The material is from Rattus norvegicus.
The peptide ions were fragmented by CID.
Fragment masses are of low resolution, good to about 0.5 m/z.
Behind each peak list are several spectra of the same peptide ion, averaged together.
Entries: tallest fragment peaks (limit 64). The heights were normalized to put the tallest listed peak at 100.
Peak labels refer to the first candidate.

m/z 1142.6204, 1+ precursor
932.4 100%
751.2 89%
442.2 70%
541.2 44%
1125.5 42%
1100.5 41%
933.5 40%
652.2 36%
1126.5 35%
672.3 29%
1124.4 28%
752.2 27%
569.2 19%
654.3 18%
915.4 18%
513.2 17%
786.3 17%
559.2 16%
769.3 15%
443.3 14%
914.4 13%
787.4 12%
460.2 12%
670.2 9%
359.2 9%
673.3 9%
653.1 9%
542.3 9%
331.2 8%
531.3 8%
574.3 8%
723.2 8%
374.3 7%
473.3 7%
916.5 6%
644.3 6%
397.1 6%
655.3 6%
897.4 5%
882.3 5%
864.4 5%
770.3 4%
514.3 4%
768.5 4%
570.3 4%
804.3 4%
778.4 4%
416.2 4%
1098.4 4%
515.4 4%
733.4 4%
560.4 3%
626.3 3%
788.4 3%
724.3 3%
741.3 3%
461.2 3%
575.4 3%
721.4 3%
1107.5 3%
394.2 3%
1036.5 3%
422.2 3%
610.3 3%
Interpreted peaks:
932.4: y9
569.2: b6
670.2: b7
769.3: b8
914.4: y9-H2O
915.4: y9-NH3
652.2: b7-H2O
751.2: b8-H2O
541.2: a6
1124.4: prec-H2O
1125.5: prec-NH3
570.3: b6 isotope
653.1: b7-H2O isotope
752.2: b8-H2O isotope
770.3: b8 isotope
916.5: y9-NH3 isotope
933.5: y9 isotope
Putative peptide: Q[Gln->pyro-Glu]VPGGFTVINK
Certainty: high
Modifications: cyclisation to pyroglutamate on Q1
Molecular formula: C53H83N13O15
Intensity explained: 52%
Bond coverage: 4 of 10